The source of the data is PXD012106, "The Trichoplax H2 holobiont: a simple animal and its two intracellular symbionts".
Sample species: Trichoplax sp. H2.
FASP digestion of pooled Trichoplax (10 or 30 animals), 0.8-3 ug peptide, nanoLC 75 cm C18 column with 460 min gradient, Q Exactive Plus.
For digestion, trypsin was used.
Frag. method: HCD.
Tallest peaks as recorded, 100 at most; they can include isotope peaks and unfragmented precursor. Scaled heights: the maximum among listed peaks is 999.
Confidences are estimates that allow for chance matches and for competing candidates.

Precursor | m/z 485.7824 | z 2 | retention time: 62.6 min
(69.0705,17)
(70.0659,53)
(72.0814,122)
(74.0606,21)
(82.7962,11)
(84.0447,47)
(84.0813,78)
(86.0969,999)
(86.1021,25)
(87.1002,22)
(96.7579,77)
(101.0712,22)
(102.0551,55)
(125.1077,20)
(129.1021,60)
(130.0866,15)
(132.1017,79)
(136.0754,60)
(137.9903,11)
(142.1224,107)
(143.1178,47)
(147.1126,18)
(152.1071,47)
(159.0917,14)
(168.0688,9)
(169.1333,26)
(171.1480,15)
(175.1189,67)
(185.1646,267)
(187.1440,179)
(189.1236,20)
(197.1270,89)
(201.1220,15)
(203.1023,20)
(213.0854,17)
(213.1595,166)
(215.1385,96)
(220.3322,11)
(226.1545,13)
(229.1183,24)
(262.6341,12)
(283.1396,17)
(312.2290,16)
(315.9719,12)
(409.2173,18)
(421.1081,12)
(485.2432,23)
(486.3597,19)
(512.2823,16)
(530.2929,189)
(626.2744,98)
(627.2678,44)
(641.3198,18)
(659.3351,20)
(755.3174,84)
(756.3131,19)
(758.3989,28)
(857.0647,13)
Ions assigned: 147.1126 = y1 +K, 530.2929 = y5, 659.3351 = y6 +E, 758.3989 = y7 +V, 213.1595 = b2 +IV, 312.2290 = b3 +V, 129.1021 = y1-H2O, 130.0866 = y1-NH3, 512.2823 = y5-H2O, 641.3198 = y6-H2O, 185.1646 = a2, 201.1220 = int VE-CO, 229.1183 = int VE, 283.1396 = int PGQ, 70.0659 = imm. P, 72.0814 = imm. V, 74.0606 = imm. T, 84.0447 = imm. E-H2O, 84.0813 = imm. K-NH3, 86.0969 = imm. L/I, 101.0712 = imm. Q, 102.0551 = imm. E, 87.1002 = imm. L/I M+1
First choice: IVVEPGQTK 0.98
Modified residues: none
Molecular formula: C43H75N11O14
Monoisotopic mass: 969.5495 Da
Intensity explained: 62%
Measured neutral mass: 969.550 Da